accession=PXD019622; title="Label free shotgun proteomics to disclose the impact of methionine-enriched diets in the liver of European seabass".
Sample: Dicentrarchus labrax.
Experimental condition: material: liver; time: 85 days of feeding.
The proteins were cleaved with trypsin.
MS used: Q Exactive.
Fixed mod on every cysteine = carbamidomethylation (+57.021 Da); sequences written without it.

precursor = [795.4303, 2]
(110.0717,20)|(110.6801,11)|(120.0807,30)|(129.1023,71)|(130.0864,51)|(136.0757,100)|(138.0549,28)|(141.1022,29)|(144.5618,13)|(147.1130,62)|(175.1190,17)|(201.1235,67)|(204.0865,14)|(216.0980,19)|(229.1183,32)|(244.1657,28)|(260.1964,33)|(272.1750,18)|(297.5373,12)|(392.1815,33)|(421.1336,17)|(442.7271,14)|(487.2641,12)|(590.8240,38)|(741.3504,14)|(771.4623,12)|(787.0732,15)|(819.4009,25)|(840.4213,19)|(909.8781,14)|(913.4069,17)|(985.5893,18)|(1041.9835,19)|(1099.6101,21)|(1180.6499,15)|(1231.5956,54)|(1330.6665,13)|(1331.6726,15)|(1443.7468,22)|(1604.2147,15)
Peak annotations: 147.1130 y1 +K, 260.1964 y2 +L, 771.4623 y7, 1099.6101 y10 +DGR, 229.1183 b2 +DL, 392.1815 b3 +Y, 819.4009 b7, 1231.5956 b11, 1330.6665 b12 +V, 1443.7468 b13 +L, 129.1023 y1-H2O, 130.0864 y1-NH3, 201.1235 a2, 136.0757 immonium Y, 1331.6726 b12 M+1
Peptide call: DLYVDGRPSVEVLK, probability 99%
PTMs: none
Molecular formula: C71H116N18O23
Theoretical neutral mass: 1588.8461 Da
Explained intensity: 57%
Cleavages seen: 7 of 13
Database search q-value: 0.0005
Protein match: Serine/threonine-protein phosphatase (ppp3ccb, A0A8C4IHB8)
Residues: 42-55
Organism: Dicentrarchus labrax
Precursor neutral mass: 1588.846 Da